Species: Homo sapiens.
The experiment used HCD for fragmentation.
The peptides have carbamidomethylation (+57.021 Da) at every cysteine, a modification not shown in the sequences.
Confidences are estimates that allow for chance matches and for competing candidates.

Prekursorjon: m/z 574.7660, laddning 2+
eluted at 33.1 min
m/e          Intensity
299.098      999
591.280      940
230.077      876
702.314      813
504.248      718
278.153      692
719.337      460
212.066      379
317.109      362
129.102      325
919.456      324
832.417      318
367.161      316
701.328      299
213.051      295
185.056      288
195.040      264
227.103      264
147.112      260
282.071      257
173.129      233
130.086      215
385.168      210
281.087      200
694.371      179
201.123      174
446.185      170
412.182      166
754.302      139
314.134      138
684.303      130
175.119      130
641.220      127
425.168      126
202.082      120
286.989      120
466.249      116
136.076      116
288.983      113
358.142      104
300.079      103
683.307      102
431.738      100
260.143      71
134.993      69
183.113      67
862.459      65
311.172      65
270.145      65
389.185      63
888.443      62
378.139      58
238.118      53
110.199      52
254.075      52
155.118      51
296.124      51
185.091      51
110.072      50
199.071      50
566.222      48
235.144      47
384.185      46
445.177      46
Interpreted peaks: 147.112 y1+, 278.153 y2+, 504.248 y4+, 591.280 y5+, 719.337 y6+, 832.417 y7+, 919.456 y8+, 230.077 b2+, 317.109 b3+, 129.102 y1-H2O+, 130.086 y1-NH3+, 260.143 y2-H2O+, 389.185 y3-H2O+, 701.328 y6-H2O+, 702.314 y6-NH3+, 212.066 b2-H2O+, 213.051 b2-NH3+, 299.098 b3-H2O+, 300.079 b3-NH3+, 412.182 b4-H2O+, 202.082 a2+, 173.129 internal SL-CO, 183.113 internal SL-H2O, 185.091 internal SP, 201.123 internal SL, 227.103 internal PE, 296.124 internal SPE-H2O, 314.134 internal SPE, 358.142 internal PEM, 445.177 internal SPEM
Top hit: DNSLQSPEMK [99%]
Elemental formula: C46H77N13O19S | Monoisotopic mass: 1147.5179 Da | Matched intensity: 71% | Source protein: Forkhead box protein R2 (FOXR2, Q6PJQ5) | Order not shown by the fragments: D1-N2, P7-E8